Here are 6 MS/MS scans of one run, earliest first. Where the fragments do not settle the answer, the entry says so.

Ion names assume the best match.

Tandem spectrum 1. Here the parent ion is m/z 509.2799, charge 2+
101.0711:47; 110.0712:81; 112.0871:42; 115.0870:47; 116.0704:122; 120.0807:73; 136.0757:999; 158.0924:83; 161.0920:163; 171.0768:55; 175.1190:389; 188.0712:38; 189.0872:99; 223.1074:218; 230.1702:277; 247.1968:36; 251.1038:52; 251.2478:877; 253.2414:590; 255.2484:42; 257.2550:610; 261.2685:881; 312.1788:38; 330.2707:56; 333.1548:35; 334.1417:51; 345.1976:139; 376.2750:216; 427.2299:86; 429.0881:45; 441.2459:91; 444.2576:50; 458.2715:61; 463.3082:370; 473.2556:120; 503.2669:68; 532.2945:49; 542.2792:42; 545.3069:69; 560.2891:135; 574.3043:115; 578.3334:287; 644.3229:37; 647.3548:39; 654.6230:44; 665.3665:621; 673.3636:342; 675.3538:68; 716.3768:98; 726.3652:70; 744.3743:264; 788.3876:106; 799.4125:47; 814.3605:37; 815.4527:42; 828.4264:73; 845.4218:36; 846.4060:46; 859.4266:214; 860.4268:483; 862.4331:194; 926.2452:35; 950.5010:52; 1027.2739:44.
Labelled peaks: y_1 175.12 | y_4 458.27 | y_5 545.31 | y_6 673.36 | b_1 345.20 | b_2 473.26 | b_3 560.29 | b_5 744.37 | y_1-NH3 158.09 | y_4-NH3 441.25 | b_3-H2O 542.28 | b_5-H2O 726.37 | a_3 532.29 | a_5 716.38 | Imm-Q 101.07 | Imm-R-NH3 112.09 | intact tag 230.17
Potential peptides:
  (+229.16)-DQSPSVR (70%)
  something else (30%)

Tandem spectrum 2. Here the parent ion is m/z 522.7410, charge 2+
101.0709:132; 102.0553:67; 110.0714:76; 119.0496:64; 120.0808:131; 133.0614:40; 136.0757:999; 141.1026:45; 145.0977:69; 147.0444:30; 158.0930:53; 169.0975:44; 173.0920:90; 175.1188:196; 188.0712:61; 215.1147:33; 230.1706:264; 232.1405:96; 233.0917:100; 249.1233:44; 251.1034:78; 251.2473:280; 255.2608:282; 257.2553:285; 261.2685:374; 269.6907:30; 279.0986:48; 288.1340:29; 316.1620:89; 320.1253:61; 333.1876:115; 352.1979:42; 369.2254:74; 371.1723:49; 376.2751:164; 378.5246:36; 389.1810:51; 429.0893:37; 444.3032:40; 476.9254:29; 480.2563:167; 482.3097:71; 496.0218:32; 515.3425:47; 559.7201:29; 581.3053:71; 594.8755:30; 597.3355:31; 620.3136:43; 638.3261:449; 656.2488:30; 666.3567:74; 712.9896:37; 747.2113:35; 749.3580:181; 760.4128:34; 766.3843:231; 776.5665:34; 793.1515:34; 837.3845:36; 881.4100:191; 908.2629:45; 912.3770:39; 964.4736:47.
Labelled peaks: none made
Potential peptides: unknown

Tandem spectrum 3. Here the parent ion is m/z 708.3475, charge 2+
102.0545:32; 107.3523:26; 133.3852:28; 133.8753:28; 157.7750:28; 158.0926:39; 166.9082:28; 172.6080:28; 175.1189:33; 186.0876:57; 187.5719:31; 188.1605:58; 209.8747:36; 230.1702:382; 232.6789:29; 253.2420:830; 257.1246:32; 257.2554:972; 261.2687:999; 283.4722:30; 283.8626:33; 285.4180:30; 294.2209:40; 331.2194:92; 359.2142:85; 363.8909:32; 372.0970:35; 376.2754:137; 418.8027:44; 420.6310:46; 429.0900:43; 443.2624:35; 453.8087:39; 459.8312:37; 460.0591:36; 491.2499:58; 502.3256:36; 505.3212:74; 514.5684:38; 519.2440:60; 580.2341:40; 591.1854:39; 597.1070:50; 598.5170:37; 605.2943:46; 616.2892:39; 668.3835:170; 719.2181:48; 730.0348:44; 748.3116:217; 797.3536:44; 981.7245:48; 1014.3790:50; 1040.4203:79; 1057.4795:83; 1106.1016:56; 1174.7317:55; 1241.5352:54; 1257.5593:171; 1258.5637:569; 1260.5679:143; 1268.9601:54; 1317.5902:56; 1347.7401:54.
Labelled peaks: y_1 376.28 | y_2 505.32 | y_3 668.38 | y_6 1057.48 | b_1 359.21 | b_2 519.24 | b_4 748.31 | b_6 1040.42 | a_1 331.22 | a_2 491.25 | a_3 605.29 | Imm-E 102.05 | intact tag 230.17
Potential peptides:
  (+229.16)-EC(+57.02)NDYEK(+229.16) (45%)
  something else (55%)

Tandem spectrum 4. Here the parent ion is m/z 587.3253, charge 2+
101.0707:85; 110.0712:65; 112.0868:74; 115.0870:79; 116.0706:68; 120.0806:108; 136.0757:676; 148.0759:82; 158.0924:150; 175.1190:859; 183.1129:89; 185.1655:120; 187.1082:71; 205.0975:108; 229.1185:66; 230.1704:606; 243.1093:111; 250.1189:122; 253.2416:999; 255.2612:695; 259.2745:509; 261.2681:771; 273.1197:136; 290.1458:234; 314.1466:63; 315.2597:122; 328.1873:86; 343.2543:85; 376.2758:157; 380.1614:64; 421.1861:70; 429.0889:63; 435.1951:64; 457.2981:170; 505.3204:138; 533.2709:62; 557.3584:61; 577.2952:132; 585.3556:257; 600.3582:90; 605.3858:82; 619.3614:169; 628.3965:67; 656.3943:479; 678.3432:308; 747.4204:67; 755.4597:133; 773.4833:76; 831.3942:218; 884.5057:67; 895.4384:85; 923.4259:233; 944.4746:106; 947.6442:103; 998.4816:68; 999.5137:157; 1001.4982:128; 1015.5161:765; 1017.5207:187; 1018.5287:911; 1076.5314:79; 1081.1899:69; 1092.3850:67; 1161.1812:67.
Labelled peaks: y_1 175.12 | y_2 290.15 | y_7 831.39 | b_1 343.25 | b_2 457.30 | b_3 585.36 | b_4 656.39 | b_5 755.46 | b_6 884.51 | y_1-NH3 158.09 | y_2-NH3 273.12 | a_1 315.26 | a_3 557.36 | a_4 628.40 | internal NQA 314.15 | Imm-Q 101.07 | Imm-R-NH3 112.09 | intact tag 230.17
Potential peptides:
  (+229.16)-LNQAVEDR (95%)
Modifications: a TMT 6/10/11-plex tag on the N-terminus; Error: +0.7 ppm; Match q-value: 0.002

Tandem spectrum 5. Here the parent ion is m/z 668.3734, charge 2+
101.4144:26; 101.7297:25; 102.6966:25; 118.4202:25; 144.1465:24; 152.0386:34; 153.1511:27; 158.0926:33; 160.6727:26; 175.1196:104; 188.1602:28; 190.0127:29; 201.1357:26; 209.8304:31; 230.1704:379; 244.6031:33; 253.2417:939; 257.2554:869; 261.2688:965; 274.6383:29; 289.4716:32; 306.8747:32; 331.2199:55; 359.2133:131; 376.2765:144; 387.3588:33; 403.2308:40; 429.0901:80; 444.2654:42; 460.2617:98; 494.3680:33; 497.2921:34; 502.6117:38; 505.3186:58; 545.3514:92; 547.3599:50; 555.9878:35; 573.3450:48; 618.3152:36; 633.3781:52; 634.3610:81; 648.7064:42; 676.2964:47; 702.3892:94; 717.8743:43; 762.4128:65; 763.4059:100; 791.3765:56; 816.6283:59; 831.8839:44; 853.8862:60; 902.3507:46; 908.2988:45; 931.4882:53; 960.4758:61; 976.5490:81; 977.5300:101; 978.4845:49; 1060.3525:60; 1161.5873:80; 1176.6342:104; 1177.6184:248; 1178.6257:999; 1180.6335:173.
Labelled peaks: y_1 376.28 | y_2 505.32 | y_3 634.36 | y_4 763.41 | y_6 977.53 | b_1 359.21 | b_2 460.26 | b_3 573.35 | b_4 702.39 | b_6 960.48 | a_1 331.22 | a_3 545.35 | intact tag 230.17
Potential peptides:
  (+229.16)-ETLEEEK(+229.16) (85%)
  something else (15%)
Modifications: a TMT 6/10/11-plex tag on the N-terminus and a TMT 6/10/11-plex tag on K7; Error: -0.9 ppm; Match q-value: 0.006

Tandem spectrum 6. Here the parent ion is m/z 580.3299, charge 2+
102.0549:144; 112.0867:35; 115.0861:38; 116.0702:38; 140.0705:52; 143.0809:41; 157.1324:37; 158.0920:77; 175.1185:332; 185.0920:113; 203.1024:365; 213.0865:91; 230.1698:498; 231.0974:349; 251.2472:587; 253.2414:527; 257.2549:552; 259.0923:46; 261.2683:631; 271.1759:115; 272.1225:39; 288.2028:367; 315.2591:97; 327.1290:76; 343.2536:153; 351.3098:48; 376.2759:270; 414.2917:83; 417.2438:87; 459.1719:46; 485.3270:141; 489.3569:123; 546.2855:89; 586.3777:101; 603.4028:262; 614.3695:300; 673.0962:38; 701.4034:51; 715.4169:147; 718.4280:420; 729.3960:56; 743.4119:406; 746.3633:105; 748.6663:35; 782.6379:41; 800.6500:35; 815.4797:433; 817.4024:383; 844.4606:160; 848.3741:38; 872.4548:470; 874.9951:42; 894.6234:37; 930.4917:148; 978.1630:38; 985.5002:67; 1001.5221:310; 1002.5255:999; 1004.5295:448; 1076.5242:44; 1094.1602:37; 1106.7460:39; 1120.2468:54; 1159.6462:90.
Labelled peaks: y_1 175.12 | y_2 288.20 | y_3 417.24 | y_4 546.29 | y_6 746.36 | y_7 817.40 | b_1 343.25 | b_2 414.29 | b_3 485.33 | b_4 614.37 | b_5 743.41 | b_6 872.45 | y_1-NH3 158.09 | y_2-NH3 271.18 | a_1 315.26 | a_4 586.38 | a_5 715.42 | a_6 844.46 | precursor 1159.65 | internal AAE 272.12 | internal AEEE 459.17 | Imm-E 102.05 | Imm-R-NH3 112.09 | intact tag 230.17
Potential peptides:
  (+229.16)-LAAEEELR (95%)
Modifications: a TMT 6/10/11-plex tag on the N-terminus; Error: +0.4 ppm; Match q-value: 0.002

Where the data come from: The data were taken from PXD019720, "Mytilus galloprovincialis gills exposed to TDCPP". The origin of the sample is Mytilus galloprovincialis. Experimental condition: run type: fraction series; material: gills; mixed conditions: control, solvent control (acetone) and TDCPP 10 µg/L at 7 and 28 days; extract: high pH reversed-phase peptide fraction; fraction: fraction 1. The peptides result from digestion with trypsin. Spectra were acquired on LTQ Orbitrap Elite.